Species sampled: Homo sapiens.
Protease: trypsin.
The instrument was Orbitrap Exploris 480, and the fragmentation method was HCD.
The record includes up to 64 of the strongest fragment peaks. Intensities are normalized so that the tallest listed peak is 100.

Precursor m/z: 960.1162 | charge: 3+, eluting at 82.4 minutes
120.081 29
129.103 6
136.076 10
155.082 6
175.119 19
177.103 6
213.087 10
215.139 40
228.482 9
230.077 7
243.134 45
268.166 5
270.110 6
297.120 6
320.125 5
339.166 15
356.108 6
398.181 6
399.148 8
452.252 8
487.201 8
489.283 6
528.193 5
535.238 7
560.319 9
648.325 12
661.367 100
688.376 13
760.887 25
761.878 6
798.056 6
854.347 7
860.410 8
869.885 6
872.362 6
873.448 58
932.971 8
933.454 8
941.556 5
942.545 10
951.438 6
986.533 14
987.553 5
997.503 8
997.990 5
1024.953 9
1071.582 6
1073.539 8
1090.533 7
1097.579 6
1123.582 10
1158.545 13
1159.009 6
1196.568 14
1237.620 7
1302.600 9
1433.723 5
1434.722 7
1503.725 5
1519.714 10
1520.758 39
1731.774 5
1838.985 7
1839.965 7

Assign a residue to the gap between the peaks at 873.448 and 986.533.
Measured gap 113.085 versus residue mass 113.084: a match to leucine or isoleucine (L/I).

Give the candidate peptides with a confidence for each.
LEEDPDGEEGSSIPWNHLPDPEIFR
Assignment confidence: high, 90%

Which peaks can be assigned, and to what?
ion	m/z
y1	175.119
y5	661.367
y7	873.448
y8	986.533
y9	1123.582
y10	1237.620
y12	1520.758
y12++	760.887
y16++	932.971
y17++	997.503
y19++	1090.533
y21++	1196.568
b2	243.134
b4	487.201
y12-NH3	1503.725
a2	215.139
int DP	213.087
int PDG	270.110
int PWN	398.181
int PDGEE	528.193
int PWNH	535.238
int PWNHL	648.325
imm. F	120.081

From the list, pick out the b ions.
b2 and b4.

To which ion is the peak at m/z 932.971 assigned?
The ion y16++ accounts for m/z 932.971: the last 16 residues (GSSIPWNHLPDPEIFR), charge 2+.

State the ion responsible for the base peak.
The signal at m/z 661.367 is annotated y5: the last 5 residues (PEIFR), charge 1+.